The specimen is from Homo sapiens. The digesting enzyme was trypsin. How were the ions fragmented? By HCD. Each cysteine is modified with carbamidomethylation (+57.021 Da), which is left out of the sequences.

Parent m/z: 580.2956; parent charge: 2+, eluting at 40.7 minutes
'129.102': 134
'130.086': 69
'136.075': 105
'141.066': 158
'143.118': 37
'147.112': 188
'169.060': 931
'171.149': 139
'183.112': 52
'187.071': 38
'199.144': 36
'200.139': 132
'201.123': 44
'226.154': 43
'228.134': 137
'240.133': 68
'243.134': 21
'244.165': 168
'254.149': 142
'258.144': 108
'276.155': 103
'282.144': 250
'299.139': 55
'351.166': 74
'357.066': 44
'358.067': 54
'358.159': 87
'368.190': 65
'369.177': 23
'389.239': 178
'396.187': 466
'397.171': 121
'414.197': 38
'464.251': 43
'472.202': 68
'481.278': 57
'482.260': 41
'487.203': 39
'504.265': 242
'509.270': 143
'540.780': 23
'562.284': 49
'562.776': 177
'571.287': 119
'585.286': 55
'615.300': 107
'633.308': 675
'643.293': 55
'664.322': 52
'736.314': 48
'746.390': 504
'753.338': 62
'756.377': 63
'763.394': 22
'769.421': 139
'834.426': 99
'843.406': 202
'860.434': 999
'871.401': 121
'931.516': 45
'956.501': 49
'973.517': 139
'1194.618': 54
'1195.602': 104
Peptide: [Acetyl]-SGLNIEDLEK
P(correct): 99%
Other possibilities: none in contention
Modifications: acetylation on the N-terminus
Theoretical neutral mass: 1158.5768 Da
Mass error: -0.2 ppm
Explained intensity: 71%
Bonds covered: 8 of 9
Taxon: Homo sapiens
Order not shown by the fragments: S1-G2
Peak assignments: y1-H2O (129.10), y1-NH3 (130.09), y1 (147.11), b2-H2O (169.06), b2 (187.07), int(LN-CO) (200.14), int(LN) (228.13), int(IE) (243.13), y2-H2O (258.14), y2 (276.16), b3-H2O (282.14), int(IED) (358.16), y3 (389.24), b4-H2O (396.19), b4-NH3 (397.17), b4 (414.20), int(NIED) (472.20), int(EDLE) (487.20), y4 (504.27), b5-H2O (509.27), precursor-H2O 2+ (571.29), y5-H2O (615.30), y5 (633.31), y6 (746.39), b7-H2O (753.34), y7-NH3 (843.41), y7 (860.43), y8 (973.52)